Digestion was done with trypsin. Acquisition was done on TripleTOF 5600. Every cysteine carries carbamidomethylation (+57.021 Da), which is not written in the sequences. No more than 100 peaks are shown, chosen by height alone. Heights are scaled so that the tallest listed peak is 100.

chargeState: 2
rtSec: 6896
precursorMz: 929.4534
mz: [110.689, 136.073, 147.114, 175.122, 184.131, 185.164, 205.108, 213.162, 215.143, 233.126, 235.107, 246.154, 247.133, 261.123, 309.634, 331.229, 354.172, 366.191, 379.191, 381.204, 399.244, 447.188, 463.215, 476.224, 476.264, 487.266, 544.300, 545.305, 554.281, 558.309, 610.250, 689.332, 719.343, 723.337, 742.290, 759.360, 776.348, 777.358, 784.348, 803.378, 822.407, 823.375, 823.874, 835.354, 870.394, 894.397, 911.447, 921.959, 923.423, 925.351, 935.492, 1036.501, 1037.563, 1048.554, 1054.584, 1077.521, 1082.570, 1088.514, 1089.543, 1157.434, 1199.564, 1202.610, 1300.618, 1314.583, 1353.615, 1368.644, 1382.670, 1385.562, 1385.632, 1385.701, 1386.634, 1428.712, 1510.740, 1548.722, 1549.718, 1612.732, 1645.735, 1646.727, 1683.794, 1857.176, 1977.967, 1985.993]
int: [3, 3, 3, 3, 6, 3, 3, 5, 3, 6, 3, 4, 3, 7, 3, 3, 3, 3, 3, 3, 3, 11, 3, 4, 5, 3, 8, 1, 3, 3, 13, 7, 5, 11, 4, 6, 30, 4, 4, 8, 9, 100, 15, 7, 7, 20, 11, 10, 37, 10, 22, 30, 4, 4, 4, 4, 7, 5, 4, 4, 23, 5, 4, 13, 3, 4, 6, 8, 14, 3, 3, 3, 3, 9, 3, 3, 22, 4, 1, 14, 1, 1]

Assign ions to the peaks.
823.38 y14²⁺
923.42 y8
776.35 y7
1036.50 y9
1199.56 y10
1645.74 y14
935.49 b8
823.87 y14²⁺ iso1
1385.63 y12
1314.58 y11
610.25 internal-PYADY
447.19 internal-PYAD
723.34 internal-PYADYI
1548.72 y13
822.41 b7
1082.57 b9
261.12 internal-PY
1382.67 b12
233.13 internal-PY-CO
719.34 y6
213.16 b2
246.15 y2
777.36 y7 iso1
1646.73 y14 iso1
1386.63 y12 iso1
136.07 imm Y
175.12 y1
185.16 a2
235.11 internal-YA
1549.72 y13 iso1
1612.73 b14
1683.79 b15

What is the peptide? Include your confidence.
VLPYADYIFGNETEAR
Certainty: secure

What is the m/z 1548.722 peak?
The ion observed at m/z 1548.722 is y13. It represents the last 13 residues (YADYIFGNETEAR), charge 1+.

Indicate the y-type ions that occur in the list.
y1, y2, y6, y7, y8, y9, y10, y11, y12, y13 and y14.

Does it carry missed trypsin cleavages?
No, none.

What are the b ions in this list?
b2, b7, b8, b9, b12, b14 and b15.